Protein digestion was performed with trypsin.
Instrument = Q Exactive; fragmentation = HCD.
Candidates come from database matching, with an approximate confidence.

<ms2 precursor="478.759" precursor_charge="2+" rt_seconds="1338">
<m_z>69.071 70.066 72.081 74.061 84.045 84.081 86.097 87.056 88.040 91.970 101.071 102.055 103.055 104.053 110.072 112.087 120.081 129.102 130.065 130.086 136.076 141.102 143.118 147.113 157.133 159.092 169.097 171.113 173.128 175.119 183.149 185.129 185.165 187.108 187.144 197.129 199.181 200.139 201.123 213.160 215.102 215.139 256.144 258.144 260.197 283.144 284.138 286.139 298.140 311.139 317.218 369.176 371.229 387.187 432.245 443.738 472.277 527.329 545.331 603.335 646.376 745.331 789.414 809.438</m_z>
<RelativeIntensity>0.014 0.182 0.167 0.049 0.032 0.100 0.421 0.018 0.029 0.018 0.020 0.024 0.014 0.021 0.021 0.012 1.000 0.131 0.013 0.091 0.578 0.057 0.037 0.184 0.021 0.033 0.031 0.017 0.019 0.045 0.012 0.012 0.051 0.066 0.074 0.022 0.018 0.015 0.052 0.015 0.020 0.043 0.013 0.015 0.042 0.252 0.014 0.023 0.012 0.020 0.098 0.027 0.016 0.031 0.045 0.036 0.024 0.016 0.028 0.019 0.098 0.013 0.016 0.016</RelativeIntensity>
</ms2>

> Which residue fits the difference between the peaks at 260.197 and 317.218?
The spacing of 57.021 matches glycine (G), whose residue mass is 57.021.

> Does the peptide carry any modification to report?
Nope.

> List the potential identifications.
- FYTIDGIK (near certain)

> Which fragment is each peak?
74.061  T immonium
84.081  K-NH3 immonium
86.097  L/I immonium
88.040  D immonium
120.081  F immonium
129.102  y1-H2O
130.086  y1-NH3
136.076  Y immonium
143.118  internal GI-CO
147.113  y1
171.113  internal GI
187.144  internal TI-CO
197.129  internal TI-H2O
215.139  internal TI
260.197  y2
283.144  a2
286.139  internal IDG
311.139  b2
317.218  y3
387.187  internal TIDG
432.245  y4
545.331  y5
646.376  y6
809.438  y7

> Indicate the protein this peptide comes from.
Pyruvate:ferredoxin oxidoreductase (nifJ, A0A2N5NY22, Mediterraneibacter gnavus), residues 536 to 543.